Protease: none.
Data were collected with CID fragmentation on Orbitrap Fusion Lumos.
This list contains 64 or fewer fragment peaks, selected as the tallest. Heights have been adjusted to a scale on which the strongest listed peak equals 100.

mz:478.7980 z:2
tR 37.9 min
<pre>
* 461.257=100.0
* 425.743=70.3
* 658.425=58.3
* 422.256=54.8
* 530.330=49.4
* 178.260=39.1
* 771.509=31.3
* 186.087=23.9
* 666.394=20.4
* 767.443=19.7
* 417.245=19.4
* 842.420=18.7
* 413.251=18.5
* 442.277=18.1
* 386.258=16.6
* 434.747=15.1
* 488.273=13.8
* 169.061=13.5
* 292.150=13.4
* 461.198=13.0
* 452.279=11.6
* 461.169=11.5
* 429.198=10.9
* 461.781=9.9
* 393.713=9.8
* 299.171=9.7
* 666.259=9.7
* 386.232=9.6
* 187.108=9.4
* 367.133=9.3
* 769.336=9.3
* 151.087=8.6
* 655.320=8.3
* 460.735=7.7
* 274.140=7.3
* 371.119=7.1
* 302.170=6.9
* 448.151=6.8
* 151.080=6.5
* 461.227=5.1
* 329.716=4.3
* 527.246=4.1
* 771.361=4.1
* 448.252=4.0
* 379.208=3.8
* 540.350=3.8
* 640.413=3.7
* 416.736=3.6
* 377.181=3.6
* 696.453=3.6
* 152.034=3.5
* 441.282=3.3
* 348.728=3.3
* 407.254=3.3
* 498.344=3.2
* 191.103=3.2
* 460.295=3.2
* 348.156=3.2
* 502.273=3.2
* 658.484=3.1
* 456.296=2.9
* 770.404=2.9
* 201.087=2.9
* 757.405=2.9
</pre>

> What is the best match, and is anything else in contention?
GQIKLREI
Probability correct: 0.99
Runners-up: nothing close

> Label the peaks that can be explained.
b2-NH3 169.061; b2 186.087; b3 299.171; y5++ 329.716; b6++ 348.728; y6++ 386.258; b7++ 413.251; y3 417.245; y7-H2O++ 441.282; y4 530.330; b5 540.350; y5-H2O 640.413; y5 658.425; b6 696.453; y6 771.509

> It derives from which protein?
Origin recognition complex subunit 3 (ORC3, Q9UBD5), residues 93 to 100.

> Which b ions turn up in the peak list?
b2, b3, b5, b6 and b7.

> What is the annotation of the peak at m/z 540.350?
Peak m/z 540.350 -> b5: the first 5 residues (GQIKL), charge 1+.

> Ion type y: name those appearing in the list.
y3, y4, y5 and y6.